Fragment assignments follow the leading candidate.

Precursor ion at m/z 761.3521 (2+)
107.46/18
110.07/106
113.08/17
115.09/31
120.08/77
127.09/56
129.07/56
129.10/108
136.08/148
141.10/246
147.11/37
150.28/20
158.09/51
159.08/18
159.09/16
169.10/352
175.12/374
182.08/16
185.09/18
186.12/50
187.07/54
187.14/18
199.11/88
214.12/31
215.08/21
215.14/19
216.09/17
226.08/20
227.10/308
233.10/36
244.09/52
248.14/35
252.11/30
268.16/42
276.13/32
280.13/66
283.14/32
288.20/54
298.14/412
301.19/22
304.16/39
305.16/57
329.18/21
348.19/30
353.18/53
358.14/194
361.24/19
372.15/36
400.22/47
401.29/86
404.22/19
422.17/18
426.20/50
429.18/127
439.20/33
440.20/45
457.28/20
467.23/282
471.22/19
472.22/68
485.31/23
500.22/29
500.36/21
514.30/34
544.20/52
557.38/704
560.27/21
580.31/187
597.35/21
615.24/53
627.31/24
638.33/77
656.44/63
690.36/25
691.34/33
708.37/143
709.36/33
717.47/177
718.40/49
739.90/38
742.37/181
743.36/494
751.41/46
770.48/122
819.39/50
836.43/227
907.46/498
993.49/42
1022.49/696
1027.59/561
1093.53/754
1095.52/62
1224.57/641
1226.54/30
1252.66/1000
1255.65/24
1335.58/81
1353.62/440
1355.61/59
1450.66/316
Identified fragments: 175.12 is y1, 304.16 is y2, 467.23 is y3, 580.31 is y4, 708.37 is y5, 836.43 is y6, 907.46 is y7, 1022.49 is y8, 1093.53 is y9, 1224.57 is y10, 1353.62 is y11, 1450.66 is y12, 169.10 is b2, 298.14 is b3, 429.18 is b4, 500.22 is b5, 615.24 is b6, 158.09 is y1-NH3, 690.36 is y5-H2O, 691.34 is y5-NH3, 280.13 is b3-H2O, 141.10 is a2, 472.22 is a5, 159.08 is int. AD-CO, 187.07 is int. AD, 199.11 is int. PE-CO, 227.10 is int. PE, 358.14 is int. PEM, 544.20 is int. PEMAD, 136.08 is immonium Y
Rank 1: APEMADAQQIYER
Confidence in the match: 0.99
Explained intensity: 55% | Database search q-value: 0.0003 | Neutral mass: 1520.690 Da | Stretches of unproven order: none

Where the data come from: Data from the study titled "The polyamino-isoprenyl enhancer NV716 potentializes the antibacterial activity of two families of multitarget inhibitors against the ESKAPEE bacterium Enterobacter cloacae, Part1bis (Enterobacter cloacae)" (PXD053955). The specimen is from Enterobacter cloacae. The sample: strain: ATCC 23355; material: cell lysate; extract: streptavidin enrichment of click-labelled proteins. The digest was prepared with trypsin. The data come from Q Exactive Plus. Processing: isotope clusters collapsed and converted to charge 1; other peaks left as measured.